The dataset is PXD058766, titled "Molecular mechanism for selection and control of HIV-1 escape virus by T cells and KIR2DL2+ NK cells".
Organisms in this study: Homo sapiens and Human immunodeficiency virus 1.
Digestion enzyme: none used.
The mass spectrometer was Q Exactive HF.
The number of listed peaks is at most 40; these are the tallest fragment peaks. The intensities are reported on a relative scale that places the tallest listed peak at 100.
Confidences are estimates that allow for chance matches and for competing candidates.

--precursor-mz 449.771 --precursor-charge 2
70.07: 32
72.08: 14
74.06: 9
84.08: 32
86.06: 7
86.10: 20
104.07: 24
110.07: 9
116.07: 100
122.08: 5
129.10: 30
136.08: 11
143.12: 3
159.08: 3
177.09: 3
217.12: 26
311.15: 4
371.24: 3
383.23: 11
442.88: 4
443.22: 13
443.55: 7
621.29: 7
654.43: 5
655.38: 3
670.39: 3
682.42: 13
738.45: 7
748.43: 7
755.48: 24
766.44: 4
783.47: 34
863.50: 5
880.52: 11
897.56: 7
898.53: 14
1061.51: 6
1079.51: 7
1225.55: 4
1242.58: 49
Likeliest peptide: KAKSPGLTP
P(correct): 0.85
Mods: none
Chemical formula: C40H71N11O12
Monoisotopic mass: 897.5284 Da
Intensity explained: 56%
Bonds covered: 2 of 8
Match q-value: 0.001
Taxon: Homo sapiens
Precursor neutral mass: 897.527 Da
Order not fixed by the main ion series: K1-L7
Peak assignments: 70.07 [immonium P] | 74.06 [immonium T] | 84.08 [immonium K-NH3] | 86.10 [immonium L/I] | 116.07 [y1] | 217.12 [y2] | 383.23 [b8-H2O++] | 654.43 [a7] | 682.42 [b7] | 755.48 [a8] | 766.44 [b8-NH3] | 783.47 [b8] | 898.53 [prec]